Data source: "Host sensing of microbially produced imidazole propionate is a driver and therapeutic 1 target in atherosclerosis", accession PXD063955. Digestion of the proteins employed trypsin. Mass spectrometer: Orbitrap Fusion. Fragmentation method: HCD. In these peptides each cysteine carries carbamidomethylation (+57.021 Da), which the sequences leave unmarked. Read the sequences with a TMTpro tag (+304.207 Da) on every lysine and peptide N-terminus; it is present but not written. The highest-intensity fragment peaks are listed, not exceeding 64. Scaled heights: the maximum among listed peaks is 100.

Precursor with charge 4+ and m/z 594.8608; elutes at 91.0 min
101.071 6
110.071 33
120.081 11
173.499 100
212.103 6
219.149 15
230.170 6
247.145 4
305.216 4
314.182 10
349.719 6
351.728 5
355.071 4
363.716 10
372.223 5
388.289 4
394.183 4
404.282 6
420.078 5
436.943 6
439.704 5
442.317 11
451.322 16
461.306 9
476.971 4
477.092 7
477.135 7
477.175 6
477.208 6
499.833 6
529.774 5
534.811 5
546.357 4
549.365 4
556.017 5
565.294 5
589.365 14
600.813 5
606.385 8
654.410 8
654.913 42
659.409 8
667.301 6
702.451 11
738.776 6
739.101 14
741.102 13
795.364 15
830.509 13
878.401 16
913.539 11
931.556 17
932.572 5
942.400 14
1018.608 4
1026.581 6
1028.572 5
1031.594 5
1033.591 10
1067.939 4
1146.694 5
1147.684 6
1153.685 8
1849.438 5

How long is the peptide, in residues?
Length: 13 residues.

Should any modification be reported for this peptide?
None.

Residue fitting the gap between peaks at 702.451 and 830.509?
The distance between the peaks is 128.058, which fits the residue mass of glutamine (Q), 128.059.

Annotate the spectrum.
451.322 y(1) +K
442.317 y(2)^2+ +K
499.833 y(3)^2+ +D
549.365 y(4)^2+ +V
606.385 y(5)^2+ +N
654.913 y(6)^2+ +P
436.943 y(6)^3+
461.306 b(2) +GV
589.365 b(3) +Q
702.451 b(4) +L
830.509 b(5) +Q
931.556 b(6) +T
534.811 b(7)^2+ +H
913.539 b(6)-H2O
101.071 imm(Q)
110.071 imm(H)
305.216 whole tag

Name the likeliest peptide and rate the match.
GVQLQTHPNVDKK [confident]

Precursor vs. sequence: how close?
The calculated m/z comes out at 594.8599, for an error of +1.4 ppm.

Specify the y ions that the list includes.
y1, y2, y3, y4, y5 and y6.

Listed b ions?
b2, b3, b4, b5, b6 and b7.